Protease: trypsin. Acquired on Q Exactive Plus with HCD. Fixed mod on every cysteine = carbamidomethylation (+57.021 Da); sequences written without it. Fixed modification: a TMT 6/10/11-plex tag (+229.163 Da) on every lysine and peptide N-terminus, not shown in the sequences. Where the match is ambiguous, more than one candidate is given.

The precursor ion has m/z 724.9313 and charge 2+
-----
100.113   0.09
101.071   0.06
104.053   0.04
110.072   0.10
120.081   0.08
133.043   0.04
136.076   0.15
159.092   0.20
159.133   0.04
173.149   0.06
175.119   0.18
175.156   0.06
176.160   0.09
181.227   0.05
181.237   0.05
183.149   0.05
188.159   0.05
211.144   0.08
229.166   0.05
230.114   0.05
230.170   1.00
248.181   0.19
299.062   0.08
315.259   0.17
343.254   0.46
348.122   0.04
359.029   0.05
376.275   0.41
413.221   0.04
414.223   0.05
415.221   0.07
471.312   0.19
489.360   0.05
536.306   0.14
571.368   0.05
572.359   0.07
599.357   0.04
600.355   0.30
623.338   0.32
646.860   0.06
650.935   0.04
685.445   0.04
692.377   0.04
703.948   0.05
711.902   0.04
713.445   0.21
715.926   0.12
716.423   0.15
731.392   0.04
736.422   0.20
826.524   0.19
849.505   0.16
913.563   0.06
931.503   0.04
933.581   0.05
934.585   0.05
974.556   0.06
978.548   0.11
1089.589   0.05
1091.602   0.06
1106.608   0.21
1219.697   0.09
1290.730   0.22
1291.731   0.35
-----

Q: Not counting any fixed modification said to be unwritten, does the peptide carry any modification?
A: No, nothing to report.

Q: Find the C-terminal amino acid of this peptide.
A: K = lysine.

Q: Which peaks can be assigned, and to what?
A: 101.071 immonium Q; 133.043 immonium C(cam); 230.170 cleaved tag; 315.259 a_1; 343.254 b_1; 376.275 y_1; 471.312 b_2; 536.306 y_2; 572.359 a_3; 600.355 b_3; 623.338 y_3; 685.445 a_4; 713.445 b_4; 715.926 prec-H2O++; 716.423 prec-NH3++; 736.422 y_4; 826.524 b_5; 849.505 y_5; 913.563 b_6; 978.548 y_6; 1089.589 y_7-NH3; 1106.608 y_7

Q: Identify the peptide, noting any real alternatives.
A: LQELLSCK
Assignment confidence: 0.99

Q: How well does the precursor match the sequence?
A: Since the calculated m/z is 724.9310, the error works out to +0.4 ppm.

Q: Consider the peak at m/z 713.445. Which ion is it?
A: Peak at m/z 713.445, assigned b_4: the first 4 residues (LQEL), charge 1+.

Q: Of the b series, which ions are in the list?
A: b1, b2, b3, b4, b5 and b6.

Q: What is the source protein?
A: UTP--glucose-1-phosphate uridylyltransferase (galU, A0A6P1ZF85), residues 282 to 289.